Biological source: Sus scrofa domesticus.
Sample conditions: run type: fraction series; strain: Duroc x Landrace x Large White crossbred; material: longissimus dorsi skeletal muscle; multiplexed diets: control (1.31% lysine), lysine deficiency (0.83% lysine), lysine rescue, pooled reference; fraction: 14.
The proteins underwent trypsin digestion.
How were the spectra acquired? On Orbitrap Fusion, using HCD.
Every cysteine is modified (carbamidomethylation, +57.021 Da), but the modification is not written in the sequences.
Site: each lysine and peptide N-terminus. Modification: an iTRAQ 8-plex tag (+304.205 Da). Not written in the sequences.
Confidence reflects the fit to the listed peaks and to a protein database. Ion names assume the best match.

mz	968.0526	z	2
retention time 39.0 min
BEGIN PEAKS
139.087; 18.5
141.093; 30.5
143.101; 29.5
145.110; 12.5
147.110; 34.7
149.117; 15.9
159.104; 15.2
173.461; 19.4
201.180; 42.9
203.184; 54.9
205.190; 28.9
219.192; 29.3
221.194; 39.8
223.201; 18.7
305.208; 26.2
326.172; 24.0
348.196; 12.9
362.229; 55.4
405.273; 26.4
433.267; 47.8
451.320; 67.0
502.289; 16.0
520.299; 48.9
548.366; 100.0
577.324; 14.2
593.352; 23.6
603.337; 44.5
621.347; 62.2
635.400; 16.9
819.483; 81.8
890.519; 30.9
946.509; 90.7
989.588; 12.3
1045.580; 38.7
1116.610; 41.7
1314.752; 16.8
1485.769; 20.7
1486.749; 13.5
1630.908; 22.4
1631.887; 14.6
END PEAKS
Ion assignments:
- 451.320: y1 +K
- 548.366: y2 +P
- 635.400: y3 +S
- 819.483: y5 +PS
- 890.519: y6 +A
- 989.588: y7 +V
- 1314.752: y10 +PLD
- 362.229: b1 +G
- 433.267: b2 +A
- 520.299: b3 +S
- 621.347: b4 +T
- 946.509: b7 +PLD
- 1045.580: b8 +V
- 1116.610: b9 +A
- 502.289: b3-H2O
- 603.337: b4-H2O
- 405.273: a2
- 593.352: a4
- 326.172: PLD internal
Top candidate: GASTPLDVAPSSPK [near certain, 99%]
Formula: C71[13C]14H143N21[15N]2O27
Theoretical neutral mass: 1934.0934 Da
Error: -1.4 ppm
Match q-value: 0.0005